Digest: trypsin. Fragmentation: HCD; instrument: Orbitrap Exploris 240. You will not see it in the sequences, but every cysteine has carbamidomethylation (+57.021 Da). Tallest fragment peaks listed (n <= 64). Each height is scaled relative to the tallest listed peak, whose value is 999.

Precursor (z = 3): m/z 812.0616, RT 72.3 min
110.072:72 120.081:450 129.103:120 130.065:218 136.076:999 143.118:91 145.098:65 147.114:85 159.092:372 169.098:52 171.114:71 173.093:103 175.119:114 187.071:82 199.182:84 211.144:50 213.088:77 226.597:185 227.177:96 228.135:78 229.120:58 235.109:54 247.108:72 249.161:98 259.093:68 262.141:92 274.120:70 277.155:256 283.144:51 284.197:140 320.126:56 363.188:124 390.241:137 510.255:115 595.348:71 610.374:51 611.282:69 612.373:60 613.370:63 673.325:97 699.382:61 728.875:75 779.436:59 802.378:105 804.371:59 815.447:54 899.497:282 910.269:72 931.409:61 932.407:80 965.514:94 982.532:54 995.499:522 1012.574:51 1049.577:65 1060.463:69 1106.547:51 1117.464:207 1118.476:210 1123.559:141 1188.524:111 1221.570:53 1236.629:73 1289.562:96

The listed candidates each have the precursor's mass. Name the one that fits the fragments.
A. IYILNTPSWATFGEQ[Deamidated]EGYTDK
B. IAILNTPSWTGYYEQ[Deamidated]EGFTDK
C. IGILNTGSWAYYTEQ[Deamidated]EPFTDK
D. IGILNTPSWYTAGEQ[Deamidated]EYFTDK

Result: D, IGILNTPSWYTAGEQ[Deamidated]EYFTDK.

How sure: 99%
Peak labels: 147.114 y1; 262.141 y2; 363.188 y3; 510.255 y4; 673.325 y5; 931.409 y7; 1060.463 y8; 1117.464 y9; 1188.524 y10; 1289.562 y11; 171.114 b2; 284.197 b3; 612.373 b6; 982.532 b9; 129.103 y1-18; 173.093 y3-18^2; 595.348 b6-17; 779.436 b8-17; 965.514 b9-17; 143.118 a2; 187.071 GE internal; 199.182 IL-28 internal; 227.177 IL internal; 228.135 LN internal; 259.093 EQ[Deamidated] internal; 274.120 SW internal; 120.081 Imm-F; 136.076 Imm-Y; 159.092 Imm-W; 1118.476 y9 M+1